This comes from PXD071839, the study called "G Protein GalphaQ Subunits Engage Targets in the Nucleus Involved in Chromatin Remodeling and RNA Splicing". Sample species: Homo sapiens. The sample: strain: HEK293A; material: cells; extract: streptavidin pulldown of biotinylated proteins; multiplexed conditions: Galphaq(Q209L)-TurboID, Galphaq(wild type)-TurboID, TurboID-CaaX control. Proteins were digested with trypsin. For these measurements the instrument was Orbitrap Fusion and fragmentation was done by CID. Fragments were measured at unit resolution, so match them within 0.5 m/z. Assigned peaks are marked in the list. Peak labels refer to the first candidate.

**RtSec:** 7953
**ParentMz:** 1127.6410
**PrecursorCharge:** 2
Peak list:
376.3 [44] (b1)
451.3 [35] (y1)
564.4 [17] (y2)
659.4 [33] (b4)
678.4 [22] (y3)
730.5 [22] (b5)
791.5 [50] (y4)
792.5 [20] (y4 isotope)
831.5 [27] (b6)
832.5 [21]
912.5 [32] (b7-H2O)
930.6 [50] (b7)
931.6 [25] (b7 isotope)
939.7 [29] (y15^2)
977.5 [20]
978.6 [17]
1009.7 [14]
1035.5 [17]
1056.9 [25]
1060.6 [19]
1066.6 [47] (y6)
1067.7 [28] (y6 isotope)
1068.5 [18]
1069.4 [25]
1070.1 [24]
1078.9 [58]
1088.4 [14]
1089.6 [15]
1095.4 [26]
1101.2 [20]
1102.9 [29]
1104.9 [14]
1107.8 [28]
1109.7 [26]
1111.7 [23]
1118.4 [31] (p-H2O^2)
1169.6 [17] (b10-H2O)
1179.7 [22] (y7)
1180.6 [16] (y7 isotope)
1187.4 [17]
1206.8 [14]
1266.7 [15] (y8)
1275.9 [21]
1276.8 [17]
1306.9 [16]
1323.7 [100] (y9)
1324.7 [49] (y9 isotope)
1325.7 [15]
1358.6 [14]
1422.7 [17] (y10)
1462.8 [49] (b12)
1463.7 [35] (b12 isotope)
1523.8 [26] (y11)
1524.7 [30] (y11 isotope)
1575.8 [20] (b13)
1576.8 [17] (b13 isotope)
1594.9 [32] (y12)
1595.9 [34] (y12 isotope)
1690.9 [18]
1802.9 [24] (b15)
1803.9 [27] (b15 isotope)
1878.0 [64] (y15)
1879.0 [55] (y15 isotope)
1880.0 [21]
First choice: (+304.21)-APSVATVGSIC(+57.02)DLNLK(+304.21) as its M+1 isotope
Certainty: 90%
Could also be: none found
Modifications: a TMTpro tag on the N-terminus, carbamidomethylation on C11 and a TMTpro tag on K16 | Intensity explained: 66% | Cleavages seen: 12 of 15 | Protein: Filamin-B (FLNB, O75369) | Position in protein: 2105-2120